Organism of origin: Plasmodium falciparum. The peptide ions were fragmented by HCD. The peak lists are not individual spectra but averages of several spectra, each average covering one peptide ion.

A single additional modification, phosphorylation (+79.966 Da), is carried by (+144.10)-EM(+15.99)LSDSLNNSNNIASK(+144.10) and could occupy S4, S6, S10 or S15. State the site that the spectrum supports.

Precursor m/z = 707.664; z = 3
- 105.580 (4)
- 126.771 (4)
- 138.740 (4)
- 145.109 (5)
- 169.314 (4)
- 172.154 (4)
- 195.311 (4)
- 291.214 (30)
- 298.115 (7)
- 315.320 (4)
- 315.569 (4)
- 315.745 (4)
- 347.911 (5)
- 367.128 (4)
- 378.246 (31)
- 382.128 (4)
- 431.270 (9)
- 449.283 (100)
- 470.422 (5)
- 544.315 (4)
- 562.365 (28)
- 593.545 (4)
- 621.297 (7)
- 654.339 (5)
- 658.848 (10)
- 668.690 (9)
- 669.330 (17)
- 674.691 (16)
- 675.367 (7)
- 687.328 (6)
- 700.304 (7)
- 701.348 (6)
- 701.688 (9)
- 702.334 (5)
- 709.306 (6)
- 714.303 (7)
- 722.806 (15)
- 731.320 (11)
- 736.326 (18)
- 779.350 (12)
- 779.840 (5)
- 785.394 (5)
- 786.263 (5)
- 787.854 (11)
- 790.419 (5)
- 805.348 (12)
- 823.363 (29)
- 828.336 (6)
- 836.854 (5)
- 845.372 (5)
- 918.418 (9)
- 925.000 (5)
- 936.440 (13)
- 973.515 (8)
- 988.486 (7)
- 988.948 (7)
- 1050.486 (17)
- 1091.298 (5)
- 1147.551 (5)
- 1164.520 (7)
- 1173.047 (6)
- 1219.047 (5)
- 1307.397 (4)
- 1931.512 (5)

(+144.10)-EM(+15.99)LSDSLNNS(+79.97)NNIASK(+144.10), with S10 as the site. A fit to b6+ at 823.363, b7+ at 936.440 and b8+ at 1050.486 is obtained with S10 and not with S6. On the basis of y2+ at 378.246, y3+ at 449.283 and y4+ at 562.365, the site that fits is S10, not S15. Take b5+ at 736.326, b6+ at 823.363 and b8+ at 1050.486: this evidence fits S10 and not S4.

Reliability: 99%
Peak annotations: 145.109 (intact tag); 291.214 (y1+); 378.246 (y2+); 431.270 (y3-H2O+); 449.283 (y3+); 562.365 (y4+); 621.297 (b4+); 736.326 (b5+); 805.348 (b6-H2O+); 823.363 (b6+); 918.418 (b7-H2O+); 936.440 (b7+); 973.515 (y8-H3PO4+); 1050.486 (b8+); 1164.520 (b9+)